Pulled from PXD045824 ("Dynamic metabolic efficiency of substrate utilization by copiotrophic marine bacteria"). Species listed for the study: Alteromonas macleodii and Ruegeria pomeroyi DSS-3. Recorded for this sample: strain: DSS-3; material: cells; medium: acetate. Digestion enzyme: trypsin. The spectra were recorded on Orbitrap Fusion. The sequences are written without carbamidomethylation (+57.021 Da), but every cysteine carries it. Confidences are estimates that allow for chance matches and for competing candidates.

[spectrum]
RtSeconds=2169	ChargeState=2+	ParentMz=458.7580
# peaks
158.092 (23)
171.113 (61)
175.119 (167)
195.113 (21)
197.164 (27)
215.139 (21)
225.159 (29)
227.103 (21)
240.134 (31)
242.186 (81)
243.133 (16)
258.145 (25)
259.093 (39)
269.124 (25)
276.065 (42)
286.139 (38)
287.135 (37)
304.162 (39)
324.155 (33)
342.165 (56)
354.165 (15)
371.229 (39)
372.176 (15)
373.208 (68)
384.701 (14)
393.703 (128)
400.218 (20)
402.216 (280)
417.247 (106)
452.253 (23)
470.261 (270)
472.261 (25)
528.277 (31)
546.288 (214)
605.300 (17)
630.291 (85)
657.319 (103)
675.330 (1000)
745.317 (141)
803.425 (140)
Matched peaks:
- y(1), 175.119
- y(2), 304.162
- y(3), 417.247
- y(4), 546.288
- y(5), 675.330
- y(6), 803.425
- y(6)++, 402.216
- b(2), 242.186
- b(3), 371.229
- y(1)-NH3, 158.092
- y(2)-NH3, 287.135
- y(3)-NH3, 400.218
- y(4)-H2O, 528.277
- y(5)-H2O, 657.319
- y(6)-NH3++, 393.703
- b(2)-NH3, 225.159
- int. EI-CO, 215.139
- int. KE-H2O, 240.134
- int. EI, 243.133
- int. KE, 258.145
- int. EE, 259.093
- int. EEI-H2O, 354.165
- int. EEI, 372.176
Ranking: {"LKEEIER": "99%"}
Modifications: none
Elemental formula: C39H69N11O14
Precursor mass error: -1.2 ppm
Matched intensity: 73%
Bonds covered: 6 of 6
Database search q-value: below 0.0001
Likely co-fragmented peptide: GIDCPPEK (2+), giving b(2) 171.113, b(3) 286.139, y(3) 373.208, y(4) 470.261, y(5) 630.291, y(6) 745.317